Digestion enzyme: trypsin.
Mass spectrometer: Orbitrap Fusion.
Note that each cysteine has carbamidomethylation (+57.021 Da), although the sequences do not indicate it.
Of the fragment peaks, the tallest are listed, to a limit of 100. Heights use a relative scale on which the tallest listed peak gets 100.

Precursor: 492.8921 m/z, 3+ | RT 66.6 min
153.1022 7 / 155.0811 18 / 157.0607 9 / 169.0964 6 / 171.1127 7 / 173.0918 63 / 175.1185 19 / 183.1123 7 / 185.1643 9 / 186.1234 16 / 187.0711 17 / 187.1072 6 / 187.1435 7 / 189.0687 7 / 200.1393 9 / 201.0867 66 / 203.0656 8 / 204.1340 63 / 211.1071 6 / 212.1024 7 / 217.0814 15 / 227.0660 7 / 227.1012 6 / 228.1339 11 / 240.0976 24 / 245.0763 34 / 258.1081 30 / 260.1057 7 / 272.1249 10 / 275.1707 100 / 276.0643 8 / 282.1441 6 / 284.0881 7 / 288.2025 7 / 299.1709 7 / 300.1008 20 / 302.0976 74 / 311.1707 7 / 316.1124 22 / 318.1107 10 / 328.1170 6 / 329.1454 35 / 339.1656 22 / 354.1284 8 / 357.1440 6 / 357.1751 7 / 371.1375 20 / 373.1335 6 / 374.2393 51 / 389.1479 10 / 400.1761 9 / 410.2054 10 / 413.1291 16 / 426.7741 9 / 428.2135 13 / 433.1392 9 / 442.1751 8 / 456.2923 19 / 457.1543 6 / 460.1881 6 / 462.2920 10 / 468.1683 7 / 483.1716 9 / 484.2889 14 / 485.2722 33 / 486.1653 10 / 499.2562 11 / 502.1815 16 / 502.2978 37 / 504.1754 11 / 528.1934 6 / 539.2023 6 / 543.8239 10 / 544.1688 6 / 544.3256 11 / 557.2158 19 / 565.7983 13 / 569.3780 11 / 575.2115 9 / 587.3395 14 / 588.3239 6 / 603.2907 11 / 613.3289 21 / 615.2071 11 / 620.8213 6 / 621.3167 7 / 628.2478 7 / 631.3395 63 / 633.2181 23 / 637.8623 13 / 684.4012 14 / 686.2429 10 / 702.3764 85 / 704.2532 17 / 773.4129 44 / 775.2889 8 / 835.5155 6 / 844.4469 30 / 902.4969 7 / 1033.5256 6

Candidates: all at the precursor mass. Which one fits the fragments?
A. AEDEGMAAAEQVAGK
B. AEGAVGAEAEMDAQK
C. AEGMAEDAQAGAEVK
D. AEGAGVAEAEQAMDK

The peptide is AEDEGMAAAEQVAGK (A). The b and y ions that match come to 14 for A, 5 for B, 8 for C and 3 for D.

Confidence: 99%
Ions assigned:
y3 275.1707
y7 702.3764
int DEG 302.0976
b2 201.0867
a2 173.0918
y6 631.3395
y2 204.1340
y4 374.2393
y8 773.4129
y5 502.2978
int AEQ 329.1454
int ED 245.0763
y5-NH3 485.2722
y9 844.4469
int EQ 258.1081
int EQ-H2O 240.0976
b6 633.2181
int EQV-H2O 339.1656
b3 316.1124
y6-H2O 613.3289
int EGM-H2O 300.1008
int EG 187.0711
b7 704.2532
b5 502.1815
y2-H2O 186.1234
int ED-CO 217.0814
int AEQV 428.2135
b6-H2O 615.2071
int QV 228.1339
int EGM 318.1107
b7-H2O 686.2429
int EGMA 389.1479
int AAE 272.1249
int QV-CO 200.1393
int DEGM 433.1392
b8 775.2889
int ED-H2O 227.0660
int VA 171.1127
int GM 189.0687
int EQV 357.1751
int GMA 260.1057
int DEG-H2O 284.0881
int QVA 299.1709
y2-NH3 187.1072